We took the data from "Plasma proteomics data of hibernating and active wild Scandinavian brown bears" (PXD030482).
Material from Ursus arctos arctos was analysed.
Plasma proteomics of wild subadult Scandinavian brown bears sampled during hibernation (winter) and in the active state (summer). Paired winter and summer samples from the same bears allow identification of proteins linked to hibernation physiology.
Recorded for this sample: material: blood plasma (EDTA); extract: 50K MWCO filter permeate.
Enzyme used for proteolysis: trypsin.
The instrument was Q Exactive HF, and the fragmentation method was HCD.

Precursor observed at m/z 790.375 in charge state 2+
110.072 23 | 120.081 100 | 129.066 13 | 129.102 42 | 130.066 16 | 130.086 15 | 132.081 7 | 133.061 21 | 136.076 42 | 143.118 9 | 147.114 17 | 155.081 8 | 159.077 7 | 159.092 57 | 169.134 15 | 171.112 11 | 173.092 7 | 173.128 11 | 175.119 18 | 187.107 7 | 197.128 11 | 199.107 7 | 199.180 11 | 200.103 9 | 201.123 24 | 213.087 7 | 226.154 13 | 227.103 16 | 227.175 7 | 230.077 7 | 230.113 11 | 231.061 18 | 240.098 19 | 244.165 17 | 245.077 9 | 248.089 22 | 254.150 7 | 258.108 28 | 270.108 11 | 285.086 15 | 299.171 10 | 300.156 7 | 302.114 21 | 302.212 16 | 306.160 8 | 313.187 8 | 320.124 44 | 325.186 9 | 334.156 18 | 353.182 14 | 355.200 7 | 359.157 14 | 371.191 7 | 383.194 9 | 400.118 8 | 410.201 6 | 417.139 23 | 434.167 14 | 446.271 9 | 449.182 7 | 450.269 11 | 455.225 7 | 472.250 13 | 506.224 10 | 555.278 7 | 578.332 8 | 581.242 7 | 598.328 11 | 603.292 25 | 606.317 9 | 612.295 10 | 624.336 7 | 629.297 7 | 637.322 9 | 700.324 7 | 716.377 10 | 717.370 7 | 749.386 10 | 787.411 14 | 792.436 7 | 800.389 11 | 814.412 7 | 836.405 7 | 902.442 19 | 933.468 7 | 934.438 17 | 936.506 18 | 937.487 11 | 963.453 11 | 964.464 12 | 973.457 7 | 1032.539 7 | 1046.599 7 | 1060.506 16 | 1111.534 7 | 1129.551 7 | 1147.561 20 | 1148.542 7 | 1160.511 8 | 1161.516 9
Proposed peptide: FGDLSSADAIMNNPK (0.99)
Modified residues: none; Theoretical neutral mass: 1578.7348 Da; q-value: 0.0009; Measured neutral mass: 1578.735 Da; Order not shown by the fragments: F1-D3, S6-A7
Ion assignments: imm. F 120.081, b3 320.124, y1-H2O 129.102, internal-ADA 258.108, y5 603.292, b3-H2O 302.114, y11 1147.561, y8 902.442, y2 244.165, y1 147.114, y10 1060.506, y1-NH3 130.086, y7 787.411, y2-H2O 226.154, y4 472.250, y6 716.377, internal-ADAI 371.191, internal-DAI 300.156, y11-H2O 1129.551, y4-NH3 455.225